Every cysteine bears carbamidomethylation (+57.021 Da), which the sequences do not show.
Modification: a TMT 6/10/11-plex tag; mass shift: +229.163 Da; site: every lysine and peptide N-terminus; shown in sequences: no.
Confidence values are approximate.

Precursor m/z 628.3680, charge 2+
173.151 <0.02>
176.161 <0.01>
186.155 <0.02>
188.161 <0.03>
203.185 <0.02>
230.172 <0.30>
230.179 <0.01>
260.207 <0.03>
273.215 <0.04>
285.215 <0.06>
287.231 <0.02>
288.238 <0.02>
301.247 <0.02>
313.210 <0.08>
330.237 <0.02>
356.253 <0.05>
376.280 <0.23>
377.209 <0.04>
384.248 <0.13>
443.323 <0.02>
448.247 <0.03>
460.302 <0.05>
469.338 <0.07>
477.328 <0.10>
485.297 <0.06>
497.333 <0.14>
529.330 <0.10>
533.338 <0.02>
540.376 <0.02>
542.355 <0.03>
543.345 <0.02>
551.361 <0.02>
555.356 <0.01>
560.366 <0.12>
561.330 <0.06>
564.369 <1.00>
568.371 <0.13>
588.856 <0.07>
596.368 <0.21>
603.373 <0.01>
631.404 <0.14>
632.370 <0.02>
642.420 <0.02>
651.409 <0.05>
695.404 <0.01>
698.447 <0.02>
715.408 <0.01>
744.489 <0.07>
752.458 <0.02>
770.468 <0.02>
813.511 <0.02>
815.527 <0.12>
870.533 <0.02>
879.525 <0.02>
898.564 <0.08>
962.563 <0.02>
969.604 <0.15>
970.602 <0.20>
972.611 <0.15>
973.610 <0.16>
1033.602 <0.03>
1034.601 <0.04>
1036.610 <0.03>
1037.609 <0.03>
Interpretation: M(+15.99)ALAM(+15.99)TK
Certainty: 0.90
Close rivals: n/a
Modified residues: oxidation on M1 and oxidation on M5
Elemental formula: C48[13C]8H100N10[15N]2O15S2
Share of listed intensity explained: 40%
Bonds covered: 6 of 6
Protein match: Protease HtpX homolog (htpX, B8G2E4)
Location: 55-61
Precursor neutral mass: 1254.721 Da
Residues the ladder does not order: none
Annotated peaks:
230.172: whole tag
376.280: y1
377.209: b1
384.248: b2-CH4SO
448.247: b2
460.302: y2-NH3
477.328: y2
497.333: b3-CH4SO
533.338: a3
560.366: y3-CH4SO
561.330: b3
568.371: b4-CH4SO
596.368: p-CH4SO^2
631.404: y4-CH4SO
632.370: b4
695.404: y4
715.408: b5-CH4SO
744.489: y5-CH4SO
815.527: y6-CH4SO
879.525: y6

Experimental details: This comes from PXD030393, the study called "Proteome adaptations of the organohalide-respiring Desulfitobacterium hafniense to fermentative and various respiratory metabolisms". Origin (species): Desulfitobacterium hafniense DCB-2. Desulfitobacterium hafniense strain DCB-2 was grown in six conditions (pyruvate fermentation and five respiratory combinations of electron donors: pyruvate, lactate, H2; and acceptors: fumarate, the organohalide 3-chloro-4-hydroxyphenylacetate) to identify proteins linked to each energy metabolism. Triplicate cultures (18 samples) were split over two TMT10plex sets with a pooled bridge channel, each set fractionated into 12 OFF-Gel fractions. Recorded for this sample: strain: DCB-2; material: cells; extract: OFF-Gel peptide fraction; fraction: 12. The digest was prepared with trypsin. Note that the data were acquired on Orbitrap Fusion Lumos with HCD fragmentation.